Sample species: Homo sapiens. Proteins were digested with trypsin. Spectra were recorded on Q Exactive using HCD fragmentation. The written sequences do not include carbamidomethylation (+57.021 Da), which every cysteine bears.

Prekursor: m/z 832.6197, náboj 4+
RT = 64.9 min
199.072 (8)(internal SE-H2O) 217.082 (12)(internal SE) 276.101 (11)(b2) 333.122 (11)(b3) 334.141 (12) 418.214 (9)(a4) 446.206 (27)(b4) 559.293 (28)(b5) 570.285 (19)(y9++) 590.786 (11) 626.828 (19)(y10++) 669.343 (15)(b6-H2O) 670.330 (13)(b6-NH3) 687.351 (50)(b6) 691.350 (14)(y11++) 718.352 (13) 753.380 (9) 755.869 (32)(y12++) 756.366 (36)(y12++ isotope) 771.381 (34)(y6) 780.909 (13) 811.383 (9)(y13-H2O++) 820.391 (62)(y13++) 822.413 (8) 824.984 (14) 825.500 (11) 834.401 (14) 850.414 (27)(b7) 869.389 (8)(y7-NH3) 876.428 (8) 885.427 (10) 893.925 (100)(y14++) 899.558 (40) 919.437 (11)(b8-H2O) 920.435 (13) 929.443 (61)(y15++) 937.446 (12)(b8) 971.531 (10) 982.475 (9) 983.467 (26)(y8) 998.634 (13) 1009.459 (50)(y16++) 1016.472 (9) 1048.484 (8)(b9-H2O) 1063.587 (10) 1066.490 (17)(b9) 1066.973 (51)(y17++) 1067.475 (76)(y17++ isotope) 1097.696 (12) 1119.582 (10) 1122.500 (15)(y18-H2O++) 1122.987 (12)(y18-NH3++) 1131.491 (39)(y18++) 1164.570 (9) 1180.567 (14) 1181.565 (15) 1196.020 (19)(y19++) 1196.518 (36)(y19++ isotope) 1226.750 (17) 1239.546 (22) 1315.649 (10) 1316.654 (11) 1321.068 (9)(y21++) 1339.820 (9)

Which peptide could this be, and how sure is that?
M[+15.9949]QGLLQYSEEDCAFEEEIRPDGYNVYR, probability 0.99

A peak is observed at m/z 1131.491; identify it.
Ion: y18++. m/z: 1131.491. Corresponds to the last 18 residues (EDCAFEEEIRPDGYNVYR), charge 2+.